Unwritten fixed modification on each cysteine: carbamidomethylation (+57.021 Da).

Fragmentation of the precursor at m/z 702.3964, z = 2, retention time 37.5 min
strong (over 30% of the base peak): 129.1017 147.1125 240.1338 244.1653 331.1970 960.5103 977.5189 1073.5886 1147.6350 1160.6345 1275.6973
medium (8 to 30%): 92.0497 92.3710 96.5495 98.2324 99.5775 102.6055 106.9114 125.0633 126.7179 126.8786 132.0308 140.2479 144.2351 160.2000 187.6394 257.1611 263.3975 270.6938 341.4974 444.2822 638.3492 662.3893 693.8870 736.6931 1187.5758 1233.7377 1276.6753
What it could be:
- KQGIDSLAFISPK | confident, 99%
Molecular formula: C64H106N16O19 | Precursor mass error: -2.7 ppm | Backbone bonds with an ion: 8 of 12 | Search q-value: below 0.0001 | Organism: Prevotella intermedia | Measured neutral mass: 1402.778 Da | Residues whose order the peaks leave open: G3-I4, D5-L7, A8-F9
Ions assigned:
* 129.1017 = y1-H2O
* 147.1125 = y1
* 240.1338 = b2-NH3
* 244.1653 = y2
* 257.1611 = b2
* 331.1970 = y3
* 444.2822 = y4
* 638.3492 = y12^2+
* 662.3893 = y6
* 693.8870 = precursor-NH3^2+
* 960.5103 = b9
* 977.5189 = y9
* 1073.5886 = b10
* 1147.6350 = y11
* 1160.6345 = b11
* 1275.6973 = y12

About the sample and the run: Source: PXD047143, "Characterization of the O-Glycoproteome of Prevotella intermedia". Source species: Prevotella intermedia ATCC 25611 = DSM 20706. Sample details: strain: ATCC 25611. Digested with trypsin. The mass spectrometer used for acquisition was Orbitrap Fusion Lumos.